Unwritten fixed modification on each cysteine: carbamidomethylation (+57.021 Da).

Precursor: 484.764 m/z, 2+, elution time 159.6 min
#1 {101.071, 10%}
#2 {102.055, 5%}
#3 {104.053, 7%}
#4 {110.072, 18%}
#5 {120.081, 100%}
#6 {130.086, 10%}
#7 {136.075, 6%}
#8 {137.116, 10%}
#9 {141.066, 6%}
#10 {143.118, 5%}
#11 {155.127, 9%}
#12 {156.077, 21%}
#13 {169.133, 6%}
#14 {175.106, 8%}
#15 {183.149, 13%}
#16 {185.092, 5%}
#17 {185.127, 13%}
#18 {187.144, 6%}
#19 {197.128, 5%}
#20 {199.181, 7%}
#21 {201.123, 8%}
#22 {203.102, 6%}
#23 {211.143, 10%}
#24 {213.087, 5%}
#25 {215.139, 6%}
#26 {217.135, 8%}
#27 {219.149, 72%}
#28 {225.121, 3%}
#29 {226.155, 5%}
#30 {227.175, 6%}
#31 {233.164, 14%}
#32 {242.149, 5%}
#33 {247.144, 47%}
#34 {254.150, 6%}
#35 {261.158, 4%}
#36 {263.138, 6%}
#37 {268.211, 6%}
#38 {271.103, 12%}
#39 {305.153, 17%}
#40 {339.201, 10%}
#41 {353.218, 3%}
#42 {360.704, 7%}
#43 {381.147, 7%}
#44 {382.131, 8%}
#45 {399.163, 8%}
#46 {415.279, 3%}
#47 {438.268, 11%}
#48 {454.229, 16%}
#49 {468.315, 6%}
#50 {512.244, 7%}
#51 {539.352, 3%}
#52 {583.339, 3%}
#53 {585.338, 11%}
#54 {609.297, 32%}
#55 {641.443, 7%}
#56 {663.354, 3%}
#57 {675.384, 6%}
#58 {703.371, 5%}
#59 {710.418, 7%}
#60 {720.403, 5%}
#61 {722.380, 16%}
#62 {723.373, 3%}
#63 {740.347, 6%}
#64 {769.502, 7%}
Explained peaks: 120.081 [imm F], 219.149 [a2], 247.144 [b2], 609.297 [y5], 156.077 [y1], 110.072 [imm H], 305.153 [y5(2+)], 454.229 [int. PLQD], 722.380 [y6], 183.149 [int. LP-CO], 271.103 [y2], 211.143 [int. LP], 101.071 [imm Q], 339.201 [int. PLQ], 399.163 [y3], 382.131 [y3-NH3], 381.147 [y3-H2O], 512.244 [y4], 242.149 [int. LQ]
Candidate peptides:
1. FVLPLQDH: high, 99%
Explained intensity: 60%
From protein: Coatomer subunit beta (COPB1, P53618)
Protein positions: 65-72
Protein's organism: Homo sapiens
Residues whose order the peaks leave open: F1-V2

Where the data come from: The sample was obtained from Homo sapiens. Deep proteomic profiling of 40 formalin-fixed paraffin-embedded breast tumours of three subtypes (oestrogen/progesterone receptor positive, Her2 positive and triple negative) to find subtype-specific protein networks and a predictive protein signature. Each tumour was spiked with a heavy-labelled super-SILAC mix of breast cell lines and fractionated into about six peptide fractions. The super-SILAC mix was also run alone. Recorded for this sample: material: breast tumour tissue (FFPE) spiked with super-SILAC mix. Note that fragmentation was by HCD.